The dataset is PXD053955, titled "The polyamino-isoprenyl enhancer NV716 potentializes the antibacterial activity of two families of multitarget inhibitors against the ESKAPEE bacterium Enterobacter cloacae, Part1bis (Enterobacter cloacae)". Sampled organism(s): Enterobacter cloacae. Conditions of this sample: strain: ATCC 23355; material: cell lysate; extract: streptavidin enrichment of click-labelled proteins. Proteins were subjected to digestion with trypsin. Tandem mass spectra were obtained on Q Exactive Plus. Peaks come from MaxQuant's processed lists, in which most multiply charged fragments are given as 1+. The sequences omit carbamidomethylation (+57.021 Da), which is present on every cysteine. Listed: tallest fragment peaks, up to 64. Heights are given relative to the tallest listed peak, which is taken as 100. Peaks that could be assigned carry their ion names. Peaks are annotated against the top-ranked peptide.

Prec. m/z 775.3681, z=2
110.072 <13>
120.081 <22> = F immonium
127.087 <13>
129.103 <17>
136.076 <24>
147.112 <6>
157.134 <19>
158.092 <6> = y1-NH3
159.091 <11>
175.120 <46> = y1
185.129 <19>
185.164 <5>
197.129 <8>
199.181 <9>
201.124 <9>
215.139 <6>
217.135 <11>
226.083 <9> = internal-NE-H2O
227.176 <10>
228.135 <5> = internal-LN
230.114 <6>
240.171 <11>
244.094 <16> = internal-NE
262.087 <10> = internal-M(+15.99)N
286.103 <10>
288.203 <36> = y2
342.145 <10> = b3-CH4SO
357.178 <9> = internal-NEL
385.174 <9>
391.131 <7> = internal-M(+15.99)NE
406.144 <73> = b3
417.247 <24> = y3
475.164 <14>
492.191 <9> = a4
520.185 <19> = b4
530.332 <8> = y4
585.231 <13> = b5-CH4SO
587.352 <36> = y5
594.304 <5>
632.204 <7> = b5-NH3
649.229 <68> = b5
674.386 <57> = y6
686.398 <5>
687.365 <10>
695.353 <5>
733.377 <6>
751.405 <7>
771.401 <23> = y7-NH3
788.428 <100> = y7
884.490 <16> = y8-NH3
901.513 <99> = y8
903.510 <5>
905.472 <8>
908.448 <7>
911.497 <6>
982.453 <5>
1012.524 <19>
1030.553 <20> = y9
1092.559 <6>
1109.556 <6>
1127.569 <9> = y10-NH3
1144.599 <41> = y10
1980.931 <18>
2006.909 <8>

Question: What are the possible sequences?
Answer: (-17.03)-QFM(+15.99)NELNSGLELR
Conf.: 0.99

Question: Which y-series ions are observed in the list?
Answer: y1, y2, y3, y4, y5, y6, y7, y8, y9 and y10.